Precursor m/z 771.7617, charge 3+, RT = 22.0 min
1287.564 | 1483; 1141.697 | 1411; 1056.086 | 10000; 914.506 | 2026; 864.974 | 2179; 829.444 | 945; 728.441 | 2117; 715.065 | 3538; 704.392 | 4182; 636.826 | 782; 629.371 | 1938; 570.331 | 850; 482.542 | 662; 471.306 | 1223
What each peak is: y4 = 471.31, y6 +GT = 629.37, y7 +V = 728.44, y16++ = 864.97, y17++ +V = 914.51, y20++ +PSV = 1056.09, y20+++ = 704.39
Match: TTPSVVAM[+15.9949]NQKGELLVGTPAKR (prob. 90%)
Mods: oxidation on M8; Backbone bonds with an ion: 6 of 21; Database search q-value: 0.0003; Measured neutral mass: 2312.263 Da; Residues whose order the peaks leave open: P3-V5, A7-L15, G17-T18, P19-R22

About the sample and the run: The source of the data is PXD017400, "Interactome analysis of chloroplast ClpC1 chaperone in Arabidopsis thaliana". Species of origin: Arabidopsis thaliana. Sample details: material: rosette leaf, StrepTactin affinity eluate. Digestion was done with trypsin. Instrument = Q Exactive.